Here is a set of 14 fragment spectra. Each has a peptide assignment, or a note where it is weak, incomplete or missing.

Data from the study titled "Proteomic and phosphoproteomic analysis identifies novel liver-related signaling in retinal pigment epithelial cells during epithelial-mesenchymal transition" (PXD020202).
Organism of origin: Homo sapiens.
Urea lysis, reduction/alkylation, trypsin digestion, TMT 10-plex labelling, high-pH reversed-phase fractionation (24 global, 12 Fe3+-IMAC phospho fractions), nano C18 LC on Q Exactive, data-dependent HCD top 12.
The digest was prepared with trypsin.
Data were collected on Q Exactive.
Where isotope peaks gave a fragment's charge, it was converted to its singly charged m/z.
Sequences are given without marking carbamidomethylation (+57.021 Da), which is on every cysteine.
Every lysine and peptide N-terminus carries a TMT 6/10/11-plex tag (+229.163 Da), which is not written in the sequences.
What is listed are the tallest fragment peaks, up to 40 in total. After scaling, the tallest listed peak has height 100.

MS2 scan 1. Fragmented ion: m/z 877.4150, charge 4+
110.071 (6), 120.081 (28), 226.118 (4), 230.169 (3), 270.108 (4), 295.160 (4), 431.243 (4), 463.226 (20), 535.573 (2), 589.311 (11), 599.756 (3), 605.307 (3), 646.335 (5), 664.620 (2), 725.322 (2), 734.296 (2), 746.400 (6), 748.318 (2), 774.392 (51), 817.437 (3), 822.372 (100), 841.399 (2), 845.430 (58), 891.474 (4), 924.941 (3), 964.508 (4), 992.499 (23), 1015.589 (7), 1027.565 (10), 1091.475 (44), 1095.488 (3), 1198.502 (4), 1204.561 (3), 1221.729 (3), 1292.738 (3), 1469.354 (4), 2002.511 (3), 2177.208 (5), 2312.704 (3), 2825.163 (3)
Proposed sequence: no confident match

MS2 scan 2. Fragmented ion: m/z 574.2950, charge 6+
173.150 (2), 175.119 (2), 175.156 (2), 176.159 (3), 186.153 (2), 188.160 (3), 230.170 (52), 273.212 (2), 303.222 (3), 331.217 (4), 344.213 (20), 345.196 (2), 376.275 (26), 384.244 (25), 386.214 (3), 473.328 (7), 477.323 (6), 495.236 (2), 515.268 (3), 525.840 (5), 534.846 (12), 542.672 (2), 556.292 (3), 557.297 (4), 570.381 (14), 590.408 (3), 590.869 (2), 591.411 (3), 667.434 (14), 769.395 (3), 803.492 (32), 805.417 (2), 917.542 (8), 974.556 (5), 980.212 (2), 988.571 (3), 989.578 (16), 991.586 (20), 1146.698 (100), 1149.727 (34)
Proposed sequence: none found

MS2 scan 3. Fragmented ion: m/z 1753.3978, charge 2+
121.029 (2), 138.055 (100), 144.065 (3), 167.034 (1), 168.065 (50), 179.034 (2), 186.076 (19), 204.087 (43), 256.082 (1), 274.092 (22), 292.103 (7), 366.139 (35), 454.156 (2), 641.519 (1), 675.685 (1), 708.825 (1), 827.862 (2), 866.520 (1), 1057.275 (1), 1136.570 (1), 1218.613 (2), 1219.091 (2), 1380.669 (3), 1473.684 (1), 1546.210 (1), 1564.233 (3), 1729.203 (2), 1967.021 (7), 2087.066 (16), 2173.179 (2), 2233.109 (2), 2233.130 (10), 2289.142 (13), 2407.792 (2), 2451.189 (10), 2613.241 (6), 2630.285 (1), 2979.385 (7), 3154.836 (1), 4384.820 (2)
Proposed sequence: no reliable match

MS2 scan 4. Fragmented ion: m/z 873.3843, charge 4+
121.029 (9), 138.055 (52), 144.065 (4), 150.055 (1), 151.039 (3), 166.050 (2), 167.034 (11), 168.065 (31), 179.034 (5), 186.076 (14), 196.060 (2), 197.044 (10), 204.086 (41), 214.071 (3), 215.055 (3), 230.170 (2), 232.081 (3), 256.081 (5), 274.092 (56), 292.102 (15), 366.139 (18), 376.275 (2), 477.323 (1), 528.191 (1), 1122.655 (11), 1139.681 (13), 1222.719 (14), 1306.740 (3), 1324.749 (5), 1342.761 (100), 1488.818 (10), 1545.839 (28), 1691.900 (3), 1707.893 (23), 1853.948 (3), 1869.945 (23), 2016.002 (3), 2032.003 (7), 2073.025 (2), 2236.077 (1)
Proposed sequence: no peptide assigned

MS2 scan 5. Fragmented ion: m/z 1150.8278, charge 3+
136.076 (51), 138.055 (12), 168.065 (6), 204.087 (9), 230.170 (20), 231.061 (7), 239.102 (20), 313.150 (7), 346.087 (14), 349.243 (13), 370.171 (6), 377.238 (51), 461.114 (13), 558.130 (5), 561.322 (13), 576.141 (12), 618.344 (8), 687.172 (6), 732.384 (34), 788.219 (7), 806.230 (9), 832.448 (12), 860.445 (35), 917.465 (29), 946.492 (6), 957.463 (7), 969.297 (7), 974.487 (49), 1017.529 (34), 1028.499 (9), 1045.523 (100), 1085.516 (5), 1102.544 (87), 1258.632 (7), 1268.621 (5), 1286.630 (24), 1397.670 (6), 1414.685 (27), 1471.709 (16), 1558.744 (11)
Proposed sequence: no peptide assigned

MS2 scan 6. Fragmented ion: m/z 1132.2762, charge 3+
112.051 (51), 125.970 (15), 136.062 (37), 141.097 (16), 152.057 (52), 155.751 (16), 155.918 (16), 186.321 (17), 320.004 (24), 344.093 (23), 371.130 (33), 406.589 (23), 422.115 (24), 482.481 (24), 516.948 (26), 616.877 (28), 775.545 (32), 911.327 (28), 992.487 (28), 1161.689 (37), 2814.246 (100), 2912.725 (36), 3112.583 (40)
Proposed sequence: YNTVLIIDVHARDIVDSFIRGS(+79.97)ILEAR (40%); alternatively YNT(+79.97)VLIIDVHARDIVDSFIRGSILEAR (10%)
These differ only in where the modification sits.
Assignments, taking the likeliest candidate: {"b_8": 1161.689}

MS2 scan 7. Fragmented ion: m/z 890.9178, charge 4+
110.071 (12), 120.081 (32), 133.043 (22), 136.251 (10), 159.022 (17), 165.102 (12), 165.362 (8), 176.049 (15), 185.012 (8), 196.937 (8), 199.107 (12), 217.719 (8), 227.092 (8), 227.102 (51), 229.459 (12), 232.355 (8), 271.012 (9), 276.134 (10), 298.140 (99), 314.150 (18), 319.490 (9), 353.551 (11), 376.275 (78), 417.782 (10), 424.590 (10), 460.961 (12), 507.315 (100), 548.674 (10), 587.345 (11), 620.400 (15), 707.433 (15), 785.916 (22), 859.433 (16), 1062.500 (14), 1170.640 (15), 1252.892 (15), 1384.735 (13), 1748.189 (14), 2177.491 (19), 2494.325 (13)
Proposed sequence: no peptide assigned

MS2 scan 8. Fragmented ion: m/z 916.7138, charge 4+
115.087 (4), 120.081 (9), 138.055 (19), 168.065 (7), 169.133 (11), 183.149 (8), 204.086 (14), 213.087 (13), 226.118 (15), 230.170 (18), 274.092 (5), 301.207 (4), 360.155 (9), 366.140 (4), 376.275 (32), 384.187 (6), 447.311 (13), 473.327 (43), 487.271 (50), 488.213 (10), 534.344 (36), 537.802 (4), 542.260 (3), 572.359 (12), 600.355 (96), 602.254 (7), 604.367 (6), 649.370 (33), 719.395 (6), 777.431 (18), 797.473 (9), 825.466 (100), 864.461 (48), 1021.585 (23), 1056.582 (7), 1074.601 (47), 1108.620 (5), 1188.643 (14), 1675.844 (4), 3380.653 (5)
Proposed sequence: AGEIPQPVSQTGIS(+79.97)NSLPDFQNPLSQDSAK (35%); alternatively AGEIPQPVSQTGISNS(+79.97)LPDFQNPLSQDSAK (30%); alternatively AGEIPQPVSQT(+79.97)GISNSLPDFQNPLSQDSAK (30%)
These differ only in where the modification sits.
Protein's organism: Homo sapiens
Assignments, taking the likeliest candidate: {"y_1": 376.275, "y_2": 447.311, "y_3": 534.344, "y_4": 649.370, "y_5": 777.431, "y_6": 864.461, "y_8": 1074.601, "y_8++": 537.802, "y_9": 1188.643, "y_13": 1675.844, "b_1": 301.207, "b_3": 487.271, "b_4": 600.355, "b_6": 825.466, "b_8": 1021.585, "b_9": 1108.620, "y_8-H2O": 1056.582, "a_4": 572.359, "a_6": 797.473, "PD internal": 213.087, "PQ internal": 226.118, "PDF internal": 360.155, "PDFQ internal": 488.213, "PDFQN internal": 602.254, "imm F": 120.081, "cleaved tag": 230.170}

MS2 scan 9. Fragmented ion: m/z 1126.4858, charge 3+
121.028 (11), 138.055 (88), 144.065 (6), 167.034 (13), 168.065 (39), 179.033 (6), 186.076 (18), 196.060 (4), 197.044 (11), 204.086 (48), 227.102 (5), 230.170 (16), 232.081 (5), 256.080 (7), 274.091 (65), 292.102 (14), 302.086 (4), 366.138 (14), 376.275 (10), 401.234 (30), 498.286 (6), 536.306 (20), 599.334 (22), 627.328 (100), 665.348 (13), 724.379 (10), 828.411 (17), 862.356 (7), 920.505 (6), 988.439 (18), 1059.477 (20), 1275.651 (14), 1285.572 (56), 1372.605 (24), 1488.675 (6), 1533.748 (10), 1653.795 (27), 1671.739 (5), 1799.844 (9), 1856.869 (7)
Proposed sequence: unknown

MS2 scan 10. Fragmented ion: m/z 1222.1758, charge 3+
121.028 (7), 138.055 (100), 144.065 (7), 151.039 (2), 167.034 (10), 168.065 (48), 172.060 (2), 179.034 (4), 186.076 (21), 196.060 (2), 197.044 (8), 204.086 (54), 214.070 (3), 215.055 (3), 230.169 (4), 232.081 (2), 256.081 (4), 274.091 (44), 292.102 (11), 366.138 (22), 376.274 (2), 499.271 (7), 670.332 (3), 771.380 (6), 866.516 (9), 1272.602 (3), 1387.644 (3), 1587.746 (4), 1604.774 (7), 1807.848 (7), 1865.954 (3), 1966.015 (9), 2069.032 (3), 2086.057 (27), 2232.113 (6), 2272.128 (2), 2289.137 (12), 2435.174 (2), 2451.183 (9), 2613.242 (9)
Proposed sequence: unidentified

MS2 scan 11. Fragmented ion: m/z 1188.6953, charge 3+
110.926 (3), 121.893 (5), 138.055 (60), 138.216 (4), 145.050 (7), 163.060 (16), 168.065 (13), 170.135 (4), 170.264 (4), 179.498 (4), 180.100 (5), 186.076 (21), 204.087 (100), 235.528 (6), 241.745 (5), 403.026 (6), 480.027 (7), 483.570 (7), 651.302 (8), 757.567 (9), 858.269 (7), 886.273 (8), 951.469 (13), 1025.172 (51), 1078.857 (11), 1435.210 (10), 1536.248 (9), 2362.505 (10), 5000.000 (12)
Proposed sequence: no reliable match

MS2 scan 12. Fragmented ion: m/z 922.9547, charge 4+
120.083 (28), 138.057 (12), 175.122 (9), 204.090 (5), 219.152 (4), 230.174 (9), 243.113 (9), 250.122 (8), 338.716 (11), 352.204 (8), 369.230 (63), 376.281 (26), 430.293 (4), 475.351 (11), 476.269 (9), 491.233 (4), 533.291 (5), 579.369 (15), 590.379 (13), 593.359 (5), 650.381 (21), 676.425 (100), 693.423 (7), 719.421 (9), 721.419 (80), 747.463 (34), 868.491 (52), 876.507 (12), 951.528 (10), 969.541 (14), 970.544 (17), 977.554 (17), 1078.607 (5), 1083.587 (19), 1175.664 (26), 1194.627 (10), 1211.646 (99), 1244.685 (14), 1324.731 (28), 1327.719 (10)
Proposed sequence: LSYGAFTNQIFVSTSTDSPTS(+79.97)PTTEAPPLPPR (80%); alternatively LSYGAFTNQIFVSTSTDS(+79.97)PTSPTTEAPPLPPR (5%)
These differ only in where the modification sits.
Protein's organism: Homo sapiens
Assignments, taking the likeliest candidate: {"y_1": 175.122, "y_3": 369.230, "y_5": 579.369, "y_6": 676.425, "y_6++": 338.716, "y_7": 747.463, "y_8": 876.507, "y_9": 977.554, "y_10": 1078.607, "y_11": 1175.664, "b_2": 430.293, "b_3": 593.359, "b_4": 650.381, "b_5": 721.419, "b_6": 868.491, "b_7": 969.541, "b_8": 1083.587, "b_9": 1211.646, "b_10": 1324.731, "y_3-NH3": 352.204, "y_12-H3PO4": 1244.685, "b_7-H2O": 951.528, "b_9-NH3": 1194.627, "a_5": 693.423, "NQ internal": 243.113, "FTNQ internal": 491.233, "imm F": 120.083, "cleaved tag": 230.174, "b_7 M+1": 970.544}

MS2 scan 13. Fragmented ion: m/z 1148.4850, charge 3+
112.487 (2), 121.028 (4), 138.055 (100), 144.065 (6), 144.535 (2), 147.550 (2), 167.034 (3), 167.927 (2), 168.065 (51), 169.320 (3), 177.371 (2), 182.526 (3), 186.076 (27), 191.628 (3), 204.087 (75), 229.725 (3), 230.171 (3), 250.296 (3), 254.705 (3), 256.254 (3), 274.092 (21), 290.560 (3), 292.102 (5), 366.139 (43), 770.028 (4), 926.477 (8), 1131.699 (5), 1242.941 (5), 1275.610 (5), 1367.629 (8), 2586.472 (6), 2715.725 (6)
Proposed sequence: no confident match

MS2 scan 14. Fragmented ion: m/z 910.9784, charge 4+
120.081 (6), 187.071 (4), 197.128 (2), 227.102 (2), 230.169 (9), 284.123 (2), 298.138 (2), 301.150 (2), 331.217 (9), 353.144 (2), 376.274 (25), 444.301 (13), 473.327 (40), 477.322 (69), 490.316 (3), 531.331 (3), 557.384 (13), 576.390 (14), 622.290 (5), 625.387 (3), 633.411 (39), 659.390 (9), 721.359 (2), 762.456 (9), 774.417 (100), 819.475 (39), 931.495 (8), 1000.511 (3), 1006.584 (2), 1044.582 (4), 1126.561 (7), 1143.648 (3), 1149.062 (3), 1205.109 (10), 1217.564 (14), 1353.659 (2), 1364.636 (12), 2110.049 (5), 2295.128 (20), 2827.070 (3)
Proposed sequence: TLLLNPKS(+79.97)QESGGTESAANPTPS(+79.97)PIRK (15%); alternatively TLLLNPKSQES(+79.97)GGTESAANPTPS(+79.97)PIRK (10%); alternatively TLLLNPKS(+79.97)QESGGTESAANPT(+79.97)PSPIRK (10%); alternatively TLLLNPKSQES(+79.97)GGTESAANPT(+79.97)PSPIRK (10%)
These differ only in where the modification sits.
Assignments, taking the likeliest candidate: {"y_1": 376.274, "b_1": 331.217, "b_2": 444.301, "b_3": 557.384, "cleaved tag": 230.169}